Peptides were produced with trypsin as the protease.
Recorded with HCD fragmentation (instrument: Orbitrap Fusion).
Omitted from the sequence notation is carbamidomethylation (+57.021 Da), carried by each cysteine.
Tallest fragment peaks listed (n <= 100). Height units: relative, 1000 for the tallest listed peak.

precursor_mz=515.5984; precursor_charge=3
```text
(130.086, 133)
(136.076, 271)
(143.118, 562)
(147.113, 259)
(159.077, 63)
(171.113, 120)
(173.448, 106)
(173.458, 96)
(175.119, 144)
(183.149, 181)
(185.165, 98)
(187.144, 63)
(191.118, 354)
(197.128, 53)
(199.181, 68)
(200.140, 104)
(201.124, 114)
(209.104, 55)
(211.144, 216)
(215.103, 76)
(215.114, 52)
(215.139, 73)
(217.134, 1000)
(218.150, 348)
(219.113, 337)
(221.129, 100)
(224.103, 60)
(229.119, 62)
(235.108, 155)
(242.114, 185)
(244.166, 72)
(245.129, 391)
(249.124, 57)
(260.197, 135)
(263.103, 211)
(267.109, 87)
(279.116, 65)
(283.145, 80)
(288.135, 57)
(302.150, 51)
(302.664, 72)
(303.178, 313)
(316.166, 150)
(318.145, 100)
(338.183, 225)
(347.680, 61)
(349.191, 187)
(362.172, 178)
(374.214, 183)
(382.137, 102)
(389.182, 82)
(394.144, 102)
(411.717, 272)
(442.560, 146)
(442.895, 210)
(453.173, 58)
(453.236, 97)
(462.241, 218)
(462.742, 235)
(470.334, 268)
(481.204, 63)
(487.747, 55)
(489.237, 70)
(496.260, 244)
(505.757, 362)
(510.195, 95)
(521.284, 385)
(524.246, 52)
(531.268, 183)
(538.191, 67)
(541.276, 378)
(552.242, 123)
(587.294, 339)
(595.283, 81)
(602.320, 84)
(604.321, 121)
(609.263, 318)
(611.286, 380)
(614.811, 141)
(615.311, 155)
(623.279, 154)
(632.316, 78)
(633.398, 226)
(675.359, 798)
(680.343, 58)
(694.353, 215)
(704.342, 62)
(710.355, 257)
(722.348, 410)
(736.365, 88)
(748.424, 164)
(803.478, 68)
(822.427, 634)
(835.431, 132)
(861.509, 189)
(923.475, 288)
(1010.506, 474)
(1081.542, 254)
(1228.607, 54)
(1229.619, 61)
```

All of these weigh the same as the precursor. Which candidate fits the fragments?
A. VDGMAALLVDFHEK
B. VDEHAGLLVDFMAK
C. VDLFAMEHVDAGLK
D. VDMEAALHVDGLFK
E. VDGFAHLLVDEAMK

Select B (VDEHAGLLVDFMAK).

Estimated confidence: 0.99
Labelled peaks:
130.086: y1-NH3
147.113: y1
200.140: y2-H2O
201.124: y2-NH3
215.103: b2
218.150: y2
349.191: y3
481.204: b4
496.260: y4
524.246: a5
552.242: b5
609.263: b6
611.286: y5
694.353: a7
704.342: b7-H2O
710.355: y6
722.348: b7
835.431: b8